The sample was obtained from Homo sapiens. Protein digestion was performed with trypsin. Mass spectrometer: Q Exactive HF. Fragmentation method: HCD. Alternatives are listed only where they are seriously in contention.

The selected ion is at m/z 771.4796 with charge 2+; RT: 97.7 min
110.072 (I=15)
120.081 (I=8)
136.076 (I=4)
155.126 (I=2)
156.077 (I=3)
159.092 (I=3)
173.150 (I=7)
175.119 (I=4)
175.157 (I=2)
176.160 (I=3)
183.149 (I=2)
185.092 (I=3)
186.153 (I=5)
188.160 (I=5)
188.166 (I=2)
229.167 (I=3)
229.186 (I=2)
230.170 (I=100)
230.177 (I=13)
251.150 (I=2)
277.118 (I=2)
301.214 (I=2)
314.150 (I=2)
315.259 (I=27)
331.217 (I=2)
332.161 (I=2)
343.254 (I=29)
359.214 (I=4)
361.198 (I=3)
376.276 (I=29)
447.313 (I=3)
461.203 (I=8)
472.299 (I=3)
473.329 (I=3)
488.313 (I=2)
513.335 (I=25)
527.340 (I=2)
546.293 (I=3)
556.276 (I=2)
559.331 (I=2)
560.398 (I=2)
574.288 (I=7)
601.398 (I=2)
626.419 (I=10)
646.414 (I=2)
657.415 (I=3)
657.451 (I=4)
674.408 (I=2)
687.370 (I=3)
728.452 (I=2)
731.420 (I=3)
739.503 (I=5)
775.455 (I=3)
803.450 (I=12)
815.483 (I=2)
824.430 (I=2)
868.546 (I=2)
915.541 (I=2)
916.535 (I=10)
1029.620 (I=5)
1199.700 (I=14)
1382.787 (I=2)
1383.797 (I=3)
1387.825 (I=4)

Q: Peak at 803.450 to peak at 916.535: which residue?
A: The gap comes to 113.085. The residue that fits is leucine or isoleucine (L/I), residue mass 113.084.

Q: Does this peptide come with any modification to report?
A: Modified: yes (a TMT 6/10/11-plex tag on the N-terminus and a TMT 6/10/11-plex tag on K9).

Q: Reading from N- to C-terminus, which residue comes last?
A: The residue is lysine (K).

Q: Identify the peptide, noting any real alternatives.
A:
1. [+229.1629]-LPSFELLHK[+229.1629]: confident, 99%

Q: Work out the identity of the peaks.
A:
  376.276 y1
  513.335 y2
  626.419 y3
  739.503 y4
  868.546 y5
  1199.700 y8
  343.254 b1
  527.340 b3
  674.408 b4
  803.450 b5
  916.535 b6
  1029.620 b7
  315.259 a1
  646.414 a4
  775.455 a5
  185.092 internal PS
  251.150 internal LH
  277.118 internal FE
  314.150 internal PSF-H2O
  332.161 internal PSF
  461.203 internal PSFE
  574.288 internal PSFEL
  687.370 internal PSFELL
  110.072 imm(H)
  120.081 imm(F)
  230.170 whole tag

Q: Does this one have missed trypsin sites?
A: Zero.

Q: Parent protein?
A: DNA damage-binding protein 1 (DDB1, Q16531), residues 571 to 579.

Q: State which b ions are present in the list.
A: b1, b3, b4, b5, b6 and b7.